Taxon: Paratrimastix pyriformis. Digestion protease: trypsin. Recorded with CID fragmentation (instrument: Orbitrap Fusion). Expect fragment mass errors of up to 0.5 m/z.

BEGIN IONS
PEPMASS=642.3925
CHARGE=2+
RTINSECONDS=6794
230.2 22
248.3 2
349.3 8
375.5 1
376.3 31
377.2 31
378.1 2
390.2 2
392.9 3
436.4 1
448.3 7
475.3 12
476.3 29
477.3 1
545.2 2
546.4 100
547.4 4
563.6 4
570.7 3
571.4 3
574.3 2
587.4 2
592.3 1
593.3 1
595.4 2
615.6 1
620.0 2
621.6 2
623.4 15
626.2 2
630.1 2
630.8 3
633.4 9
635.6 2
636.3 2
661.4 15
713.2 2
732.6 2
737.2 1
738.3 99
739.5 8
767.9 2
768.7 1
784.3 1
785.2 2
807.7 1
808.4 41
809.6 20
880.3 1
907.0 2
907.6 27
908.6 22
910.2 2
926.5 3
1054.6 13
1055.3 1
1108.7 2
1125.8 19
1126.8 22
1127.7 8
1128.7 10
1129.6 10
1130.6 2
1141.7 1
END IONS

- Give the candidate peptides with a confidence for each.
  - [TMT6plex]-FVFDAVK[TMT6plex]	0.99

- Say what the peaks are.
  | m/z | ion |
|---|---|
| 376.3 | y(1) +K[TMT6plex] |
| 475.3 | y(2) +V |
| 546.4 | y(3) +A |
| 661.4 | y(4) +D |
| 808.4 | y(5) +F |
| 907.6 | y(6) +V |
| 377.2 | b(1) +[TMT6plex]-F |
| 476.3 | b(2) +V |
| 623.4 | b(3) +F |
| 738.3 | b(4) +D |
| 349.3 | a(1) |
| 448.3 | a(2) |
| 595.4 | a(3) |
| 633.4 | prec-H2O++ |
| 378.1 | b(1) iso1 |
| 477.3 | b(2) iso1 |
| 547.4 | y(3) iso1 |
| 739.5 | b(4) iso1 |